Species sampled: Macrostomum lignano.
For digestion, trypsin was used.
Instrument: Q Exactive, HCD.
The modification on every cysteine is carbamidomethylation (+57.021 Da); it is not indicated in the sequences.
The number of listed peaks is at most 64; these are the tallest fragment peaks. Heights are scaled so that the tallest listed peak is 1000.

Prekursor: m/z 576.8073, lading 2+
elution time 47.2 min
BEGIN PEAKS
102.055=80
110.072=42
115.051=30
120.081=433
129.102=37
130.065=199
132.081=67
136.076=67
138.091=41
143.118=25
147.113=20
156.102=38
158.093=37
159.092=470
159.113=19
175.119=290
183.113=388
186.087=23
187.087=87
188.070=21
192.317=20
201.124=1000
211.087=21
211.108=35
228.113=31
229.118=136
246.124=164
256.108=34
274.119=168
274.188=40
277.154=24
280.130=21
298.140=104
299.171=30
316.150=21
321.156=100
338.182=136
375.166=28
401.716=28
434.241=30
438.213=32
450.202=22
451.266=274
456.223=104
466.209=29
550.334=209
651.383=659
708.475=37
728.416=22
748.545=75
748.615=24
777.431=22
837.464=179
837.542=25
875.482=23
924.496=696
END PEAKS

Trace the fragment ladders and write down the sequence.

Converting the precursor at m/z 576.8073 (2+) to neutral mass gives 1151.600 Da.

Here is the y series, read from the C-terminus and starting from water plus a proton (19.018):
y1 175.119: +156.101 = R
y2 338.182: +163.063 = Y
y3 451.266: +113.084 = L/I
y4 550.334: +99.068 = V
y5 651.383: +101.049 = T
y6 837.464: +186.081 = W
y7 924.496: +87.032 = S
Final y -> MH+: 228.11 = tentatively D + L/I, or E + V, or M + P, order unknown

Start at 1.007 (a proton) and follow the b series from the N-terminus:
b2 229.118: +228.111 = tentatively D + L/I, or E + V, or M + P, order unknown
b3 316.150: +87.032 = S

So far the sequence reads <228.111>SWTVLYR, with masses in place of the unread parts. Read L as L or I.

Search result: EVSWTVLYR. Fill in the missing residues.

- EV: calculated 228.111, observed 228.111
Calculated mass 1151.598 Da; observed 1151.600 Da.

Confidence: confident, 99%
Peak annotations: 175.119 -> y1 | 338.182 -> y2 | 451.266 -> y3 | 550.334 -> y4 | 651.383 -> y5 | 837.464 -> y6 | 924.496 -> y7 | 229.118 -> b2 | 316.150 -> b3 | 158.093 -> y1-NH3 | 321.156 -> y2-NH3 | 434.241 -> y3-NH3 | 211.108 -> b2-H2O | 298.140 -> b3-H2O | 102.055 -> a1 | 201.124 -> a2 | 246.124 -> int. SW-CO | 256.108 -> int. SW-H2O | 274.119 -> int. SW | 277.154 -> int. LY | 375.166 -> int. SWT | 136.076 -> Imm-Y | 159.092 -> Imm-W